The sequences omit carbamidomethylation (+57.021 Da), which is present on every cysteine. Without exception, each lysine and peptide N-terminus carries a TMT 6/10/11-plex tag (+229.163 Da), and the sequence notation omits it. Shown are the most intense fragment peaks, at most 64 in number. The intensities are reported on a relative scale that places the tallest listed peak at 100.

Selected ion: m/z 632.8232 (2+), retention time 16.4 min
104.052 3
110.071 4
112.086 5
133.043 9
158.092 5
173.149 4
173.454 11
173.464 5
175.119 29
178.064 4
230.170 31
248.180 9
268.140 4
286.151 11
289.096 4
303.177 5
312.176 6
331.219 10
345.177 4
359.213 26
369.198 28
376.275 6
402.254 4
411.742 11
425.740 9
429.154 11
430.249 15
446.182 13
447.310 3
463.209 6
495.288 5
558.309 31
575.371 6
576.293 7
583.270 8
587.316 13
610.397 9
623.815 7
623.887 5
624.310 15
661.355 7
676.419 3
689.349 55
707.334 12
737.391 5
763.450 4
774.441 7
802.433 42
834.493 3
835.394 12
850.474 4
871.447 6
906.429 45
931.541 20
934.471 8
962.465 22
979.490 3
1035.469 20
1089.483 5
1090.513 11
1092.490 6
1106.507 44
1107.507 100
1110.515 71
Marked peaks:
ion	m/z
y1 +R	175.12
y2 +Q	303.18
y3 +C	463.21
y4 +L	576.29
y5 +M	707.33
y6 +Q	835.39
y7 +A	906.43
b1 +E	359.21
b2 +A	430.25
b3 +Q	558.31
b4 +M	689.35
b5 +L	802.43
b6 +C	962.47
b7 +Q	1090.51
y1-NH3	158.09
y2-NH3	286.15
y3-NH3	446.18
a1	331.22
a2	402.25
a4	661.36
a5	774.44
a6	934.47
parent-H2O++	623.82
parent-NH3++	624.31
int(CQ)	289.10
immonium M	104.05
immonium R-NH3	112.09
immonium C(cam)	133.04
whole tag	230.17
Top hit: EAQMLCQR (confidence 99%)
Elemental formula: C48[13C]4H90N15[15N]O16S2 | Theoretical neutral mass: 1263.6267 Da | Precursor error: +4.1 ppm | Matched intensity: 50% | Bond coverage: 7 of 7 | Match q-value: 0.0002 | Protein match: Tetratricopeptide repeat protein 39A (TTC39A, Q5SRH9)

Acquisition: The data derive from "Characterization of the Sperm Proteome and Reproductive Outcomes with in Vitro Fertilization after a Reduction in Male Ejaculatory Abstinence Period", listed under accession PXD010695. Material from Homo sapiens was analysed. Recorded for this sample: material: sperm from semen; clinical group: normal. The enzyme used for digestion was trypsin. Recorded with HCD fragmentation (instrument: Orbitrap Fusion).